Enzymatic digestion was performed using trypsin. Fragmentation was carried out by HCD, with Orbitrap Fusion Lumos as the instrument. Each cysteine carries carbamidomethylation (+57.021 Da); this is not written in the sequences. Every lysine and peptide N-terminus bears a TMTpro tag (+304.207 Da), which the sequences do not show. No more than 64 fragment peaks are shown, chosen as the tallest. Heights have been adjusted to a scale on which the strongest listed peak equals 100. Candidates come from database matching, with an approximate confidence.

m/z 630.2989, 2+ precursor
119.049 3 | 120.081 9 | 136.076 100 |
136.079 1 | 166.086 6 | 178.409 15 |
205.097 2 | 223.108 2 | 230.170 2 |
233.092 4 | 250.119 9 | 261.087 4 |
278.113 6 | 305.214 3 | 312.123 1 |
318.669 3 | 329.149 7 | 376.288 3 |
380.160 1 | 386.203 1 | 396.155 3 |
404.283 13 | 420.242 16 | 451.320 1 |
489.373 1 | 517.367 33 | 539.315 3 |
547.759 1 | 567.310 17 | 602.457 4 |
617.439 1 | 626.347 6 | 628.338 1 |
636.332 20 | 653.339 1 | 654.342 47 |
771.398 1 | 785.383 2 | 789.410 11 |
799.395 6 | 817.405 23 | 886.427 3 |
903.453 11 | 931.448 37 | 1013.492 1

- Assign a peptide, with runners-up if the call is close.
    DFSYNYF (0.99)

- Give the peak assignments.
  120.081: Imm-F | 136.076: Imm-Y | 166.086: y1 | 250.119: YN-CO internal | 278.113: YN internal | 305.214: cleaved tag | 329.149: y2 | 420.242: b1 | 539.315: a2 | 567.310: b2 | 626.347: a3 | 636.332: b3-H2O | 654.342: b3 | 789.410: a4 | 799.395: b4-H2O | 817.405: b4 | 903.453: a5 | 931.448: b5

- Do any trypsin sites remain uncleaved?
  Missed sites: 0.

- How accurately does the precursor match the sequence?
  The deviation from the calculated m/z of 630.2988 is +0.1 ppm.